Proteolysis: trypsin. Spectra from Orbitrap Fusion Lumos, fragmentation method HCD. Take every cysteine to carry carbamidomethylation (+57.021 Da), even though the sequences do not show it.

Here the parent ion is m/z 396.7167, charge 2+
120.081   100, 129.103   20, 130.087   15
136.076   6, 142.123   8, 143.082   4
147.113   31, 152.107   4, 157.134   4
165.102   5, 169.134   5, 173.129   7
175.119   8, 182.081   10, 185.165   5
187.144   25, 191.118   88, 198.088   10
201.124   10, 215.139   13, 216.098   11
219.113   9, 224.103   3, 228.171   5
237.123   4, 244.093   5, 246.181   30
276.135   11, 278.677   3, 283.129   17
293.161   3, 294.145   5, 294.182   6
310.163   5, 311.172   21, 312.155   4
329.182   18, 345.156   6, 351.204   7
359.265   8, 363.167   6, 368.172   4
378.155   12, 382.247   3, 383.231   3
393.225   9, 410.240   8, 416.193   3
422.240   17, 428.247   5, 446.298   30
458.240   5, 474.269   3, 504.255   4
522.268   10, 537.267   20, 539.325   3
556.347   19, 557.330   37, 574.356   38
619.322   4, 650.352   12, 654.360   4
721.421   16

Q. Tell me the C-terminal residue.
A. That is lysine (K).

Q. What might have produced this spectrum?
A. AAIDAGFK, near certain

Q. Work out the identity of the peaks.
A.
immonium F 120.08
y1-H2O 129.10
y1-NH3 130.09
b2 143.08
y1 147.11
a3 228.17
int(DAG) 244.09
int(AGF) 276.14
y2 294.18
y3 351.20
y4 422.24
y5 537.27
y6 650.35
Probable second peptide in the scan: AFQSIVK [z=2] - b2 219.11, y2 246.18, y3 359.27, y4 446.30, y5 574.36, y6 721.42